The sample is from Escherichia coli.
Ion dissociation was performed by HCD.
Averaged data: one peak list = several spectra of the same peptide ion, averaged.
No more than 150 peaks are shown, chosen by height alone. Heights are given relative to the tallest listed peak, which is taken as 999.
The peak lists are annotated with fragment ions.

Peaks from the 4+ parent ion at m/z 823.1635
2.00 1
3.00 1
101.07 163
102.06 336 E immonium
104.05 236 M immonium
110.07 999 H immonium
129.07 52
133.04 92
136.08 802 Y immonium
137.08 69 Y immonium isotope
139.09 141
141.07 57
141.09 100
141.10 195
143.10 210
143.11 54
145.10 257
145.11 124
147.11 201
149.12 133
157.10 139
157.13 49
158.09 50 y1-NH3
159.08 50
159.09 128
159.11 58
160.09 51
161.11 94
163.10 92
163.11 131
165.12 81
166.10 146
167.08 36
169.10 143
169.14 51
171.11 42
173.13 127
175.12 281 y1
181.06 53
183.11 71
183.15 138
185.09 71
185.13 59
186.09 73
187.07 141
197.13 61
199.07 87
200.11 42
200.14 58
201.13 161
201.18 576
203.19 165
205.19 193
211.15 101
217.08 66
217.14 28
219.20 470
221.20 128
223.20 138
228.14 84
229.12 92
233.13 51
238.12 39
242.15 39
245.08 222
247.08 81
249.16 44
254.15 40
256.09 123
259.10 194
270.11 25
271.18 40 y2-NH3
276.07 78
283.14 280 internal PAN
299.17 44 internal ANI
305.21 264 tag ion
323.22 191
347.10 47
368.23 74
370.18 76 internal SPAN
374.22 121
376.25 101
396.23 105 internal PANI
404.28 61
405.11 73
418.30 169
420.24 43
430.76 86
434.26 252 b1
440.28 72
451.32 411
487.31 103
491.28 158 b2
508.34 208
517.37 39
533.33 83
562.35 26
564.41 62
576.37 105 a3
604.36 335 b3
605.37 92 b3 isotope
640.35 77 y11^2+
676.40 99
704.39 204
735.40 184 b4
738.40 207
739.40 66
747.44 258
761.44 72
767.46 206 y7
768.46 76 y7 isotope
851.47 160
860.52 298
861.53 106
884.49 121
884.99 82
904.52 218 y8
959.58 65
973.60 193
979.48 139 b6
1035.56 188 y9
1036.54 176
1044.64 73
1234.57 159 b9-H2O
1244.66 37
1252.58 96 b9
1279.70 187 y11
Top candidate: (itraq8)-EGIMDEGESLYSPANIMLMHHVTAALR (prob. 0.90)
PTMs: an iTRAQ 8-plex tag on the N-terminus; Molecular formula: C135[13C]7H229N38[15N]O44S3; Theoretical neutral mass: 3288.6248 Da; Cleavages seen: 11 of 26; Order not fixed by the main ion series: D5-E6, G7-S9, L10-I16, M17-L18, H21-L26